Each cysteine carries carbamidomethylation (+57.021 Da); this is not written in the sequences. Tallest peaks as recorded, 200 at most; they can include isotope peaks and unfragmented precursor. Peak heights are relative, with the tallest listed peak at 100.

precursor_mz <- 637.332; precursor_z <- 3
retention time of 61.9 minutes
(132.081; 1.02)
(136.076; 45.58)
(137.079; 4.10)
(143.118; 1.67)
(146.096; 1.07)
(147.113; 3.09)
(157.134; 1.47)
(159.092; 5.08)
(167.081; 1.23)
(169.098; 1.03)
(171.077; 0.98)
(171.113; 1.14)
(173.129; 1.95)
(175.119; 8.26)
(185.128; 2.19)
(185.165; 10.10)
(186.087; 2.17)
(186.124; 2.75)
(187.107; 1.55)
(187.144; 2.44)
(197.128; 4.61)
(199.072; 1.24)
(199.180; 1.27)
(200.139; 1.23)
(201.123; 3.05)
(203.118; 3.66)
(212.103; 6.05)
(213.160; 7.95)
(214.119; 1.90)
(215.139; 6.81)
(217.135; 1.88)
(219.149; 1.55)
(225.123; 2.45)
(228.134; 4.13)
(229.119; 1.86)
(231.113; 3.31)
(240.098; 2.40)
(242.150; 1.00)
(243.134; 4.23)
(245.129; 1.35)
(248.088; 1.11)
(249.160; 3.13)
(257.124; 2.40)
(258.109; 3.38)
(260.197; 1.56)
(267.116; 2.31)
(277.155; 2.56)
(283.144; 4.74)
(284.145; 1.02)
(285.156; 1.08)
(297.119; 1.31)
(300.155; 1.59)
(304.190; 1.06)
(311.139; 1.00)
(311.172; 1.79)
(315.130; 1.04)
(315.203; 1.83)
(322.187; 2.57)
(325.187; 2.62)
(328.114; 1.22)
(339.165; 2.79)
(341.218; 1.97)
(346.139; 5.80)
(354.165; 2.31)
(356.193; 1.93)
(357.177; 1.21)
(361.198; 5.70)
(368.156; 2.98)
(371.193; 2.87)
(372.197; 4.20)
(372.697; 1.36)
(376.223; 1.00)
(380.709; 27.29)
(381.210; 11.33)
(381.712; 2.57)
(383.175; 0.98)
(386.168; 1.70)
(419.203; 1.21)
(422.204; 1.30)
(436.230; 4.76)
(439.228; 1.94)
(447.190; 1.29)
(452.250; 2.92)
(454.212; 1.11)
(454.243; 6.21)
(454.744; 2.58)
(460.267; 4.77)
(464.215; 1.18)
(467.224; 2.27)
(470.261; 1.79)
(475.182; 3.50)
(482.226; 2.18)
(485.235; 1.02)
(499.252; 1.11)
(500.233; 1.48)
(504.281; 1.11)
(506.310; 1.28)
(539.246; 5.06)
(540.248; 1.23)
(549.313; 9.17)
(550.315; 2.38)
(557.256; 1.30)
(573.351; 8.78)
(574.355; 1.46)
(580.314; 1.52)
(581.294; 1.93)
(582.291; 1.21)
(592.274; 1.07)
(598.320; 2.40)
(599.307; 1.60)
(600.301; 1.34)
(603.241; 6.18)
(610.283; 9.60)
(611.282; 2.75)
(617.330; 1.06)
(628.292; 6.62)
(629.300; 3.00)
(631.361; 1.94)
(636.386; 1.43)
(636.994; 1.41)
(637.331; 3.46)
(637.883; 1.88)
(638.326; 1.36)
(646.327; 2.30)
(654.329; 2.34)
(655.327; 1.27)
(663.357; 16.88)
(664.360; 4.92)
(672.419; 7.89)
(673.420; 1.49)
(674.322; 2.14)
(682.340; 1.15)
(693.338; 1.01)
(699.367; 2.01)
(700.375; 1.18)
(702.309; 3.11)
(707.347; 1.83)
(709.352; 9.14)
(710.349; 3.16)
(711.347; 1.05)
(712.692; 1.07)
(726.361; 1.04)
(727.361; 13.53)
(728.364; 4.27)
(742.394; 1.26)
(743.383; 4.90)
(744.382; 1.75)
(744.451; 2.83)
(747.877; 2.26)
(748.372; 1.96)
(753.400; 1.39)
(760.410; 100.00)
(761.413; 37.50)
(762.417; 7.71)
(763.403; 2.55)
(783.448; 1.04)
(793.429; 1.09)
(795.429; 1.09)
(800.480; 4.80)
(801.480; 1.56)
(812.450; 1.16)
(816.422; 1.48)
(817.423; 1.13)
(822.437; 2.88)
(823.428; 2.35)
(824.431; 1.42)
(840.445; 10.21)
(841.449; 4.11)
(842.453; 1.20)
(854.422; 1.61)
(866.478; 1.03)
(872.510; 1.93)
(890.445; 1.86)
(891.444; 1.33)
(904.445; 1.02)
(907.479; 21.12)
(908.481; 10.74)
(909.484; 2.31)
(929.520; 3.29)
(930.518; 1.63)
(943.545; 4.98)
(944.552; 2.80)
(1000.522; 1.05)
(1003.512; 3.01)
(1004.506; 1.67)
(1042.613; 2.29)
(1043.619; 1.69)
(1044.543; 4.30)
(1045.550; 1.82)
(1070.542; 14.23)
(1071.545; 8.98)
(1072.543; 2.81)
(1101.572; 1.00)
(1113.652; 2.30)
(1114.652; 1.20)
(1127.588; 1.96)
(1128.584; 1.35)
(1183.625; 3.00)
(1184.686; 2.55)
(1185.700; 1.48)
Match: ELEQGAVLYFPNLNFR - 99%
Modified residues: none
Molecular formula: C89H132N22O25
Share of listed intensity explained: 70%
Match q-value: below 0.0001
Source protein: 3-deoxy-D-manno-oct-2-ulosonic acid (Kdo) hydroxylase (H16_A0231, Q0KF38)
Protein's organism: Cupriavidus necator
Neutral mass: 1908.974 Da
Order not shown by the fragments: E1-L2, E3-Q4
Peak identities: Imm-Y 136.08 | Imm-Y 13C 137.08 | internal-AV-CO 143.12 | internal-AV 171.11 | y1 175.12 | internal-VL-CO 185.17 | internal-QG 186.09 | internal-NL-CO 200.14 | internal-PN 212.10 | internal-VL 213.16 | a2 215.14 | internal-FP-CO 217.14 | b2-H2O 225.12 | internal-NL 228.13 | internal-EQ-H2O 240.10 | b2 243.13 | internal-FP 245.13 | internal-LY-CO 249.16 | internal-QGA 257.12 | internal-EQ 258.11 | internal-LY 277.16 | internal-YF-CO 283.14 | internal-YF-CO 13C 284.15 | internal-EQG-H2O 297.12 | internal-YF 311.14 | internal-EQG 315.13 | y2 322.19 | internal-PNL 325.19 | internal-GAVL 341.22 | b3-H2O 354.17 | internal-QGAV 356.19 | internal-LEQ 371.19 | y6-NH3^2 372.20 | y6-NH3^2 13C 372.70 | internal-VLY 376.22 | y6^2 380.71 | y6^2 13C 381.21 | y6^2 13C2 381.71 | internal-EQGA 386.17 | y3-NH3 419.20 | y3 436.23 | internal-PNLN 439.23 | y7^2 454.24 | y7^2 13C 454.74 | b4-H2O 482.23 | b4 500.23 | b5-H2O 539.25 | b5-H2O 13C 540.25 | y4 549.31 | y4 13C 550.32 | b5 557.26 | a6 600.30 | b6-H2O 610.28 | b6-H2O 13C 611.28 | b6 628.29 | b6 13C 629.30 | parent^3 637.33 | y5-NH3 646.33 | y5 663.36 | y5 13C 664.36 | a7 699.37 | a7 13C 700.38 | b7-H2O 709.35 | b7 727.36 | b7 13C 728.36 | y6-NH3 743.38 | y6-NH3 13C 744.38 | y6 760.41 | y6 13C 761.41 | y6 13C2 762.42 | a8 812.45 | b8-H2O 822.44 | b8 840.45 | b8 13C 841.45 | b8 13C2 842.45 | y7-NH3 890.45 | y7-NH3 13C 891.44 | y7 907.48 | y7 13C 908.48 | y7 13C2 909.48 | b9 1003.51 | y8 1070.54 | y8 13C 1071.55 | y8 13C2 1072.54 | y9 1183.63

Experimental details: The sample was obtained from Cupriavidus necator H16. Recorded for this sample: strain: H16 (DSM 428); genome: GCA_000009285.2; material: whole cells; setting: chemostat steady state; medium: minimal medium, ammonium limitation (fructose carbon source); dilution rate: 0.20 per hour. The sample was digested using trypsin. How were the spectra acquired? On Q Exactive HF, using HCD.